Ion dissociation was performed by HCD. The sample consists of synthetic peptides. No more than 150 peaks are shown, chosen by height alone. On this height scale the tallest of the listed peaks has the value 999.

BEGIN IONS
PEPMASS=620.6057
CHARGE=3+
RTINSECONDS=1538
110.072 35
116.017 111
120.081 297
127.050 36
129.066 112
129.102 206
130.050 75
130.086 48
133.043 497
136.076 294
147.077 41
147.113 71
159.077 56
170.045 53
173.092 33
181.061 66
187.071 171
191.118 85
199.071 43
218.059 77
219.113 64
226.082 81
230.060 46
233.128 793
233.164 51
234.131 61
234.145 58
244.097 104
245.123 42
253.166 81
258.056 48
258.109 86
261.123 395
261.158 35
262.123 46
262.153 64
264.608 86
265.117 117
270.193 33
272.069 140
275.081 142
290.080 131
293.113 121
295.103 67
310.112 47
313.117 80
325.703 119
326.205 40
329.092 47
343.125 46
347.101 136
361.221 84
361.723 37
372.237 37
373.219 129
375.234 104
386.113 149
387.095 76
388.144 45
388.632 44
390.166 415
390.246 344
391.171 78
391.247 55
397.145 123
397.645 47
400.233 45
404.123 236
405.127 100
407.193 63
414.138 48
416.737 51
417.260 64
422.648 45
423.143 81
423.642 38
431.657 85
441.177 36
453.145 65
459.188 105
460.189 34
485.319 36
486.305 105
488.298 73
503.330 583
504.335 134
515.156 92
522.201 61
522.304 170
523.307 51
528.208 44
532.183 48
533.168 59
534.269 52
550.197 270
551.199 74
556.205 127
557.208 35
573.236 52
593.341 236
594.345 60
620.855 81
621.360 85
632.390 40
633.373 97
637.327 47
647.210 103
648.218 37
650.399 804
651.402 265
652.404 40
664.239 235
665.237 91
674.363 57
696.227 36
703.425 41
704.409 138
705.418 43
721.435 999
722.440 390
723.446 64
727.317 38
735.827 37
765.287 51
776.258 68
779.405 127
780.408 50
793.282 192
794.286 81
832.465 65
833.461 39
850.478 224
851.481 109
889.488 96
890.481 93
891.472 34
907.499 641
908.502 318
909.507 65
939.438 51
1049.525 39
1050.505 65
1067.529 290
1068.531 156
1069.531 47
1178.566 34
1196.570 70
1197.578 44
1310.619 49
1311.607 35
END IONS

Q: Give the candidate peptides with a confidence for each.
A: {"PYEC[+57.0215]NEC[+57.0215]GEAFIRSK": "secure, 99%"}

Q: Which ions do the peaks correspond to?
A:
| m/z | ion |
|---|---|
| 120.08 | Imm-F |
| 129.10 | y1-18 |
| 130.09 | y1-17 |
| 133.04 | Imm-C(cam) |
| 136.08 | Imm-Y |
| 147.11 | y1 |
| 159.08 | internal-GE-28 |
| 187.07 | internal-GE |
| 191.12 | internal-AF-28 |
| 218.06 | internal-C[+57.0215]G |
| 219.11 | internal-AF |
| 233.13 | a2 |
| 233.16 | internal-FI-28 |
| 234.13 | a2 isotope |
| 234.15 | y2 |
| 258.11 | internal-GEA |
| 261.12 | b2 |
| 261.16 | internal-FI |
| 265.12 | internal-YE-28 |
| 270.19 | internal-IR |
| 272.07 | internal-EC[+57.0215]-18 |
| 275.08 | internal-C[+57.0215]N |
| 290.08 | internal-EC[+57.0215] |
| 293.11 | internal-YE |
| 325.70 | y5^2+ |
| 326.21 | y5^2+ isotope |
| 329.09 | internal-EC[+57.0215]G-18 |
| 347.10 | internal-EC[+57.0215]G |
| 361.22 | y6^2+ |
| 361.72 | y6^2+ isotope |
| 372.24 | y3-18 |
| 373.22 | y3-17 |
| 386.11 | internal-EC[+57.0215]N-18 |
| 390.17 | b3 |
| 390.25 | y3 |
| 391.17 | b3 isotope |
| 391.25 | y3 isotope |
| 404.12 | internal-EC[+57.0215]N |
| 405.13 | internal-EC[+57.0215]N isotope |
| 416.74 | y7-18^2+ |
| 417.26 | internal-FIR |
| 453.15 | internal-YEC[+57.0215] |
| 485.32 | y4-18 |
| 486.31 | y4-17 |
| 488.30 | internal-AFIR |
| 503.33 | y4 |
| 504.34 | y4 isotope |
| 522.20 | a4 |
| 532.18 | b4-18 |
| 533.17 | internal-EC[+57.0215]NE |
| 534.27 | y9^2+ |
| 550.20 | b4 |
| 551.20 | b4 isotope |
| 632.39 | y5-18 |
| 633.37 | y5-17 |
| 647.21 | b5-17 |
| 648.22 | b5-17 isotope |
| 650.40 | y5 |
| 651.40 | y5 isotope |
| 652.40 | y5 2nd isotope |
| 664.24 | b5 |
| 665.24 | b5 isotope |
| 703.43 | y6-18 |
| 704.41 | y6-17 |
| 705.42 | y6-17 isotope |
| 721.44 | y6 |
| 722.44 | y6 isotope |
| 723.45 | y6 2nd isotope |
| 727.32 | y12-17^2+ |
| 735.83 | y12^2+ |
| 765.29 | a6 |
| 776.26 | b6-17 |
| 793.28 | b6 |
| 794.29 | b6 isotope |
| 832.47 | y7-18 |
| 833.46 | y7-18 isotope |
| 850.48 | y7 |
| 851.48 | y7 isotope |
| 889.49 | y8-18 |
| 907.50 | y8 |
| 908.50 | y8 isotope |
| 909.51 | y8 2nd isotope |
| 1049.53 | y9-18 |
| 1050.51 | y9-17 |
| 1067.53 | y9 |
| 1068.53 | y9 isotope |
| 1069.53 | y9 2nd isotope |
| 1178.57 | y10-18 |
| 1196.57 | y10 |
| 1197.58 | y10 isotope |
| 1310.62 | y11 |

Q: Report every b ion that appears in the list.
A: b2, b3, b4, b5 and b6.

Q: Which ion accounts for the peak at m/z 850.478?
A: You are looking at y7 at m/z 850.478, which corresponds to the last 7 residues (EAFIRSK), charge 1+.